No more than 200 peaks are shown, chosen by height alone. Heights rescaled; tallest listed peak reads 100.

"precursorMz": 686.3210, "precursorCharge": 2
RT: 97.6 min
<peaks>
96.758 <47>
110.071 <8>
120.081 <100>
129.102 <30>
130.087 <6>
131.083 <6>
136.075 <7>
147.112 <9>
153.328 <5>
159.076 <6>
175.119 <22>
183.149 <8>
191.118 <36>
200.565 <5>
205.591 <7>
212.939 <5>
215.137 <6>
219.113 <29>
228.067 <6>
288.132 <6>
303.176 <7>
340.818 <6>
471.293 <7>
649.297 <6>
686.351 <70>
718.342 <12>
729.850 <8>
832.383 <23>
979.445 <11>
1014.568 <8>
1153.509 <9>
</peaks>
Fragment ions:
mz,ion
175.12,y1
303.18,y2
718.34,y6
832.38,y7
979.45,y8
1153.51,y10
219.11,b2
288.13,b3-H2O
191.12,a2
159.08,internal-AS
120.08,imm. F
Peptide call: FASSFNSNDVQR (almost certain, 99%)
Modifications: none
Precursor error: +4.3 ppm
Cleavages seen: 6 of 11
Protein match: SEC7 domain-containing protein (TRIADDRAFT_36208, B3S0X5)
Neutral mass: 1370.627 Da

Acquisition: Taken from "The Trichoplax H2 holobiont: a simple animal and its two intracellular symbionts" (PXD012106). Taxon: Trichoplax sp. H2. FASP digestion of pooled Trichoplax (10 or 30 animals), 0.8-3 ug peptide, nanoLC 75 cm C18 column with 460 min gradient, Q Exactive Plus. The proteins were cleaved with trypsin. Ion dissociation was performed by HCD.